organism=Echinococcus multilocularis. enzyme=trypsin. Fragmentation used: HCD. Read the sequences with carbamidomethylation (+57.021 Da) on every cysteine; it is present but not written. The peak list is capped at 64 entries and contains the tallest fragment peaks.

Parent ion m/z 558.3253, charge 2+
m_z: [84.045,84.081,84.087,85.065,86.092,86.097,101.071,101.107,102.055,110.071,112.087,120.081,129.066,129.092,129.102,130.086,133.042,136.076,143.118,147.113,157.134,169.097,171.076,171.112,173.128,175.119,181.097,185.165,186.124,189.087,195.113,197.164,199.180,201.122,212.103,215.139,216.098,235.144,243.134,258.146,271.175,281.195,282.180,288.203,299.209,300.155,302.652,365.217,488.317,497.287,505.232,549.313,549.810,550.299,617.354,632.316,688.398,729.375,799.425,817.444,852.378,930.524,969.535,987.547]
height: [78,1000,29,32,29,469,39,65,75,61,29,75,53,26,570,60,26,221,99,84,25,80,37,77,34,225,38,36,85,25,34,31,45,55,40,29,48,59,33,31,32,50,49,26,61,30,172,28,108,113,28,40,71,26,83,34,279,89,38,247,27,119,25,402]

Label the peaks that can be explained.
175.12 y1
288.20 y2
488.32 y4
688.40 y6
817.44 y7
930.52 y8
987.55 y9
186.12 b2
299.21 b3
729.38 b7
271.18 y2-NH3
799.43 y7-H2O
969.54 y9-H2O
169.10 b2-NH3
281.20 b3-H2O
282.18 b3-NH3
101.11 a1
549.81 parent-NH3^2
143.12 GL-CO internal
171.11 GL internal
173.13 TV-CO internal
201.12 TV internal
215.14 LE-CO internal
243.13 LE internal
300.16 GLE internal
84.05 immonium E-H2O
84.08 immonium K-NH3
86.10 immonium L/I
102.06 immonium E
112.09 immonium R-NH3

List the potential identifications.
KGLEAETVLR (confidence 0.99)